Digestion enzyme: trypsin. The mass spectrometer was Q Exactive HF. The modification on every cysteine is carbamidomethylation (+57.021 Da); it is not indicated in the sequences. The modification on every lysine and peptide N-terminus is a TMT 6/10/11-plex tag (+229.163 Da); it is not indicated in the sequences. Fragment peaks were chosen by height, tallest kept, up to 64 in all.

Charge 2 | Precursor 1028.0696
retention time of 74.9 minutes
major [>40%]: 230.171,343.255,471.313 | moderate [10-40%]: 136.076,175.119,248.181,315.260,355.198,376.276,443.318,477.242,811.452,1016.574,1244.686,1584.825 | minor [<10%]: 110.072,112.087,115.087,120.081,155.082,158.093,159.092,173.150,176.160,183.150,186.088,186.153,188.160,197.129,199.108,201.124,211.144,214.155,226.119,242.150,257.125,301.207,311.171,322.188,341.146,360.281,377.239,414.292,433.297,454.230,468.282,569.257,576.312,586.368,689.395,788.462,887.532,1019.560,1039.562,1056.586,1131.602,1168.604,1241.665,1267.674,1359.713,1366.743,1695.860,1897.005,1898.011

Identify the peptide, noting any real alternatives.
LQPQDIDEVVLVGGSTR [99%]

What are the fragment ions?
{"y1": 175.119, "y5": 477.242, "y6": 576.312, "y7": 689.395, "y8": 788.462, "y9": 887.532, "y10": 1016.574, "y11": 1131.602, "y12": 1244.686, "y13": 1359.713, "y15": 1584.825, "b1": 343.255, "b2": 471.313, "b5": 811.452, "b7": 1039.562, "b8": 1168.604, "b9": 1267.674, "b10": 1366.743, "y1-NH3": 158.093, "y16-NH3": 1695.860, "a1": 315.260, "a2": 443.318, "p-NH3^2+": 1019.560, "int(QP)": 226.119, "int(PQD)": 341.146, "int(PQDI)": 454.230, "int(PQDID)": 569.257, "R-NH3 immonium": 112.087, "intact tag": 230.171}

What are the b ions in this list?
b1, b2, b5, b7, b8, b9 and b10.